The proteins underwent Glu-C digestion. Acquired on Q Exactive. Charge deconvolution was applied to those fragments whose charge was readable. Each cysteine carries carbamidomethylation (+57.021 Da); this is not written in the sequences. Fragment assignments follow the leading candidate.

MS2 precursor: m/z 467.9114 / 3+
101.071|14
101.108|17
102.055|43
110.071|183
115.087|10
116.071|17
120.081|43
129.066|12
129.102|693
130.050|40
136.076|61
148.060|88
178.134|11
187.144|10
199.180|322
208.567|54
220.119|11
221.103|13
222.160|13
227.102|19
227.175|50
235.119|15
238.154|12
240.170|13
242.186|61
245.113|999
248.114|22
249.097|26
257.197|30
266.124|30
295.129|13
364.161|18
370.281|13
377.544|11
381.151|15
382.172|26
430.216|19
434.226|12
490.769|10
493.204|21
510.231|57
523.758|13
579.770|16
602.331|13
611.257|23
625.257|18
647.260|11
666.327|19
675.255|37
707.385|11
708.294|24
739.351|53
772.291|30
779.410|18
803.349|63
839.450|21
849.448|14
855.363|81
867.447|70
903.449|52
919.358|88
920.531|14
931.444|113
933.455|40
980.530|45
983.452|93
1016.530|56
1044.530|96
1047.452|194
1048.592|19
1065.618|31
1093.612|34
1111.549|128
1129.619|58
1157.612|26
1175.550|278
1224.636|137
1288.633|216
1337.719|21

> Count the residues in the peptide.
Residues: 11.

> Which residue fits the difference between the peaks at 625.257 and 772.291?
Difference 147.034, in line with methionine (M) with oxidation (residue mass 147.035).

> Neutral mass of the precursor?
The expression (m/z − 1.00728) × 3 evaluates to 1400.712 Da.

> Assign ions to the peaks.
y1 = 148.060; y2 = 245.113; y3 = 382.172; y4 = 510.231; y5 = 625.257; y6 = 772.291; y7 = 919.358; y8 = 1047.452; y9 = 1175.550; y10 = 1288.633; y10^3 = 430.216; b2 = 227.175; b4^2 = 242.186; b9 = 1157.612; y1-18 = 130.050; y2-18 = 227.102; y3-18 = 364.161; y4-17 = 493.204; y6-64 = 708.294; y7-64 = 855.363; y8-64 = 983.452; y9-64 = 1111.549; y9-17^2 = 579.770; y10-64 = 1224.636; b9-64 = 1093.612; a2 = 199.180; a9 = 1129.619; HP internal = 235.119; KK internal = 257.197; QH internal = 266.124; LKK internal = 370.281; DQH internal = 381.151; immonium Q = 101.071; immonium K = 101.108; immonium E = 102.055; immonium H = 110.071; immonium F = 120.081

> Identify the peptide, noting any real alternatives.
{"ILKKFM(ox)DQHPE": 0.99}